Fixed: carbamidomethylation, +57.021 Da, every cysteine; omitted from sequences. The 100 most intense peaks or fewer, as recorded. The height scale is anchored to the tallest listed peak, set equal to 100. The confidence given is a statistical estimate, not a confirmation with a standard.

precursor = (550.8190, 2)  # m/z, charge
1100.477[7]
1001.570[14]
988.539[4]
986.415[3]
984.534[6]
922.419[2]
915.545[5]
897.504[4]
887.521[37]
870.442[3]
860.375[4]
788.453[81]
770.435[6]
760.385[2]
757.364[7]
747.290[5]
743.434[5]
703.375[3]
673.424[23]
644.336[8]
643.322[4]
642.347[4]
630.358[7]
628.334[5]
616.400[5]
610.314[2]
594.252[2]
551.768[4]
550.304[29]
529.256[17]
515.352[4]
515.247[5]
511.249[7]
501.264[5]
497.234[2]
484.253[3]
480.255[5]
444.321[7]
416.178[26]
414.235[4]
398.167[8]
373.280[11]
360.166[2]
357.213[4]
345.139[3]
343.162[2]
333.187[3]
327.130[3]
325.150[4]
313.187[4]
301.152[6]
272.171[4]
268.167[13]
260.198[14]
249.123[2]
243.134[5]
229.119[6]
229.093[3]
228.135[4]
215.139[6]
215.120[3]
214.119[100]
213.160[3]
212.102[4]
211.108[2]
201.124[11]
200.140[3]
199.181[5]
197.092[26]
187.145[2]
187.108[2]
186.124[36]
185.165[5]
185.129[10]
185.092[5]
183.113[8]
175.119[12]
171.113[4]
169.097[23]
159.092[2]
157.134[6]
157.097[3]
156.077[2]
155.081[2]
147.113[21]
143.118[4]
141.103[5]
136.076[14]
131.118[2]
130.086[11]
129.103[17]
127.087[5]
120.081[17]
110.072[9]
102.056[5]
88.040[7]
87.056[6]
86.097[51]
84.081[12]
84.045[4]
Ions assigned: 147.113 is y(1), 260.198 is y(2), 373.280 is y(3), 444.321 is y(4), 515.352 is y(5), 616.400 is y(6), 673.424 is y(7), 788.453 is y(8), 887.521 is y(9), 1001.570 is y(10), 214.119 is b(2), 313.187 is b(3), 129.103 is y(1)-H2O, 130.086 is y(1)-NH3, 770.435 is y(8)-H2O, 984.534 is y(10)-NH3, 197.092 is b(2)-NH3, 186.124 is a(2), 157.134 is int AI-CO, 185.129 is int AI, 301.152 is int GTAA, 345.139 is int N(deam)GTA, 357.213 is int TAAI, 84.081 is immonium K-NH3, 86.097 is immonium L/I, 87.056 is immonium N, 215.120 is b(2) M+1
First choice: VNVN(deam)GTAAIIK
How sure: 0.99
Mods: deamidation on N4 | Cleavages seen: 10 of 10 | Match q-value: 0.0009 | From protein: Sterol-4-alpha-carboxylate 3-dehydrogenase ERG26, decarboxylating (SMACR_04350, A0A8S9A1X7) | Taxon: Sordaria macrospora | Neutral mass: 1099.623 Da

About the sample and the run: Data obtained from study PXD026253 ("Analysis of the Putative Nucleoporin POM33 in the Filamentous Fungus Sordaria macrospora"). The analysed material came from Sordaria macrospora. Experimental condition: material: mycelium; medium: biomalt maize medium (BMM), liquid; time: 3 days growth; extract: anti-TagRFP-T pulldown, in-gel tryptic digest. Proteins were subjected to digestion with trypsin. The peptides were measured on Q Exactive HF. Fragment peaks have been charge-reduced to 1+ wherever their charge could be determined.